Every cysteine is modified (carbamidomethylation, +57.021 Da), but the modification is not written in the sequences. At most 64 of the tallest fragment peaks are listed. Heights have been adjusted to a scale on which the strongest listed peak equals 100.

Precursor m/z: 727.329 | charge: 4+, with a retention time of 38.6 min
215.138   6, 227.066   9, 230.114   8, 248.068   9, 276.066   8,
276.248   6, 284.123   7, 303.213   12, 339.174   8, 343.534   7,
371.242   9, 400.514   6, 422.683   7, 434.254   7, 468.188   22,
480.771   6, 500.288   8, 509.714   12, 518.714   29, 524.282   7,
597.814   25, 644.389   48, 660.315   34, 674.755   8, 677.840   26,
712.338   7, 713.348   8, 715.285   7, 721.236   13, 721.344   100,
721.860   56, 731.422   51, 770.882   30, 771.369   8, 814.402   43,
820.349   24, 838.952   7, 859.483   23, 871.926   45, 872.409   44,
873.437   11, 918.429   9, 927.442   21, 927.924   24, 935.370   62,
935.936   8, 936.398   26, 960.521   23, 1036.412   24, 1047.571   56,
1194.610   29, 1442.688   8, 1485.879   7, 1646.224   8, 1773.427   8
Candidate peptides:
- TLRECCDTQDSVSCFSTQSPLMKR, 0.99
PTMs: only the fixed ones; Molecular formula: C116H192N36O43S4; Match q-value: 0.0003; From protein: Vitamin D-binding protein (Gc, P04276); Residues: 371-394; Precursor neutral mass: 2905.287 Da; Residues the ladder does not order: T1-L2, P20-L21, K23-R24
Peak annotations:
215.138,b2
230.114,int TQ
248.068,int SC
276.066,int CD
303.213,y2
371.242,b3
434.254,y3
468.188,b7++
480.771,y8++
500.288,b4
509.714,b8-H2O++
518.714,b8++
524.282,y9++
597.814,y10++
644.389,y5
660.315,b5
674.755,b11-H2O++
677.840,y11++
712.338,y12-H2O++
721.344,y12++
731.422,y6
770.882,y13++
814.402,y14++
820.349,b6
859.483,y7
871.926,y15++
927.442,y16-NH3++
935.370,b7
935.936,y16++
960.521,y8
1036.412,b8
1047.571,y9
1194.610,y10

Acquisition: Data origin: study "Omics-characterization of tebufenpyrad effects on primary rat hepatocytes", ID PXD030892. The sample analysed here came from Rattus norvegicus. Recorded for this sample: treatment: vehicle (DMSO); dose: 0 µM (1% DMSO); time: 24 h. Proteins were proteolysed with trypsin. The peptides were measured on Q Exactive.